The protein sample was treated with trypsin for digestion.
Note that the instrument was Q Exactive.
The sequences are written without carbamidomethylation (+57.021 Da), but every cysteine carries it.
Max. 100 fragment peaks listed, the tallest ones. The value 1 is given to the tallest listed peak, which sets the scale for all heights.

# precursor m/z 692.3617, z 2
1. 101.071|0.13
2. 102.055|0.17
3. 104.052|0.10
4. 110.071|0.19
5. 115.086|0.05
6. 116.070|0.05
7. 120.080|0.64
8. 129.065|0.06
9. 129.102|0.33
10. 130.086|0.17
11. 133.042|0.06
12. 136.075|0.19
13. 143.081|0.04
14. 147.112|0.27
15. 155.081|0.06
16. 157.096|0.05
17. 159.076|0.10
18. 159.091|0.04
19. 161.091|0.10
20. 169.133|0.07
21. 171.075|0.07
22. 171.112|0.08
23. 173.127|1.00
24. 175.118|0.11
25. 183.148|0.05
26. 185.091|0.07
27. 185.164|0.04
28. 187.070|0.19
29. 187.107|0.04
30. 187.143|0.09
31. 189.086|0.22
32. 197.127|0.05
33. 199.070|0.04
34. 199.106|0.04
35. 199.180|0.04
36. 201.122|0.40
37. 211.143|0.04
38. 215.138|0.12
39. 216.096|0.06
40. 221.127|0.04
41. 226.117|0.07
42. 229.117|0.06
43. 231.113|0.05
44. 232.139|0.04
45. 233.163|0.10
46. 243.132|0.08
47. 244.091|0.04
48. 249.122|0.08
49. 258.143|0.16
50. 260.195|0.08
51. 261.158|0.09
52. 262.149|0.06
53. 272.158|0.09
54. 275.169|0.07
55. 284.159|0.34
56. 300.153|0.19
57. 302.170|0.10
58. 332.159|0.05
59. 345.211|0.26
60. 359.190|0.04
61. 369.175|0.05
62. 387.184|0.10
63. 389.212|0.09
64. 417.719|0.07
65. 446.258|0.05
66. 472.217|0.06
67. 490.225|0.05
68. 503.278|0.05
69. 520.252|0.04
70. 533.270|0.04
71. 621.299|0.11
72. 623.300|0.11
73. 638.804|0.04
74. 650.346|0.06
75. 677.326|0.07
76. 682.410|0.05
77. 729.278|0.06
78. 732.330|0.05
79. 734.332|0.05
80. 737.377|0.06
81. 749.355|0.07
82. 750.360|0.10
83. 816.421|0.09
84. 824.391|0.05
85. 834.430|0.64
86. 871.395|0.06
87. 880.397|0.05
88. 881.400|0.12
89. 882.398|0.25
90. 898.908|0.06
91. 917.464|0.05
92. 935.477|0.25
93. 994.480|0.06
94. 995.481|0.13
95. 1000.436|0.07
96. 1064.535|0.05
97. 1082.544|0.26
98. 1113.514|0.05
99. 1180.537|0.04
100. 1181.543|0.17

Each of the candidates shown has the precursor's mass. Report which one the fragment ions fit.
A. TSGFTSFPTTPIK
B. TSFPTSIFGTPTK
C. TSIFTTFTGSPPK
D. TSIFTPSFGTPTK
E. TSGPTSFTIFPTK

D, peptide TSIFTPSFGTPTK.

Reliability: confident
Identified fragments:
* 120.08 = imm(F)
* 129.10 = y(1)-H2O
* 130.09 = y(1)-NH3
* 147.11 = y(1)
* 161.09 = a(2)
* 171.08 = b(2)-H2O
* 189.09 = b(2)
* 284.16 = b(3)-H2O
* 300.15 = TPT internal
* 302.17 = b(3)
* 332.16 = PSF internal
* 345.21 = y(3)
* 417.72 = y(8)++
* 446.26 = y(4)
* 490.23 = PSFGT internal
* 503.28 = y(5)
* 650.35 = y(6)
* 737.38 = y(7)
* 816.42 = y(8)-H2O
* 834.43 = y(8)
* 917.46 = y(9)-H2O
* 935.48 = y(9)
* 1064.54 = y(10)-H2O
* 1082.54 = y(10)